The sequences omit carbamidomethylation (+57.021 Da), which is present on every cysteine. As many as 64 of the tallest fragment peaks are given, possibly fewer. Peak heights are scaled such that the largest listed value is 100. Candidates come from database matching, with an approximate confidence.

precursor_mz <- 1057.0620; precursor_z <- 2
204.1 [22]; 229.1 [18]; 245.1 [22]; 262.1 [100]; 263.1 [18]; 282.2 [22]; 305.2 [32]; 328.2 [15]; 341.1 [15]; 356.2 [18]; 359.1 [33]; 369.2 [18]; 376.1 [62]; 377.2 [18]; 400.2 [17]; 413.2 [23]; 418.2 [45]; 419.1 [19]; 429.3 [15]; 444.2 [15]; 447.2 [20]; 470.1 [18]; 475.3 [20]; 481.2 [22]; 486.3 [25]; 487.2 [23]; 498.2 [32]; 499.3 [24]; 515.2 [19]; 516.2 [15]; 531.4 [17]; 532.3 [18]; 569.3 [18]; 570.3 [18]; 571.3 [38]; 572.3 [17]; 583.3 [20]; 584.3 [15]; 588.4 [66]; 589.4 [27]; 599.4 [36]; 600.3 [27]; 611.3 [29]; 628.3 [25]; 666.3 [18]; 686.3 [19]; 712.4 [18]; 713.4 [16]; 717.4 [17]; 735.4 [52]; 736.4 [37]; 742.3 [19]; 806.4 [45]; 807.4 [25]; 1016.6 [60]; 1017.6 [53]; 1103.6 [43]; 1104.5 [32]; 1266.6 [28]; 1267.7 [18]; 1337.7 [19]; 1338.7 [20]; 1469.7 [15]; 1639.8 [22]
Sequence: FNNVGLMAYSPLAFGILTGK, 99%
Mods: none | Formula: C99H153N23O26S | Mass error: +0.8 ppm | Intensity explained: 58% | Bonds covered: 15 of 19 | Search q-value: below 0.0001 | From protein: Protein tas (Tery_2669, Q111G2) | Residues: 224-243 | Residues whose order the peaks leave open: F1-N2, L6-M7, P11-L12, G19-K20
Annotation:
- 204.1: y2
- 305.2: y3
- 418.2: y4
- 531.4: y5
- 588.4: y6
- 735.4: y7
- 806.4: y8
- 1016.6: y10
- 1103.6: y11
- 1266.6: y12
- 1337.7: y13
- 262.1: b2
- 376.1: b3
- 475.3: b4
- 532.3: b5
- 400.2: y4-H2O
- 570.3: y6-H2O
- 571.3: y6-NH3
- 717.4: y7-H2O
- 245.1: b2-NH3
- 359.1: b3-NH3
- 515.2: b5-NH3
- 628.3: b6-NH3
- 447.2: a4
- 377.2: b3 M+1
- 572.3: y6-NH3 M+1
- 589.4: y6 M+1
- 807.4: y8 M+1
- 1104.5: y11 M+1
- 1267.7: y12 M+1
- 1338.7: y13 M+1

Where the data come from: Organism: Trichodesmium erythraeum IMS101. Experimental condition: strain: IMS101. Protein cleavage by trypsin. Tandem mass spectra were obtained on Orbitrap Fusion. Fragment tolerance: 0.5 m/z.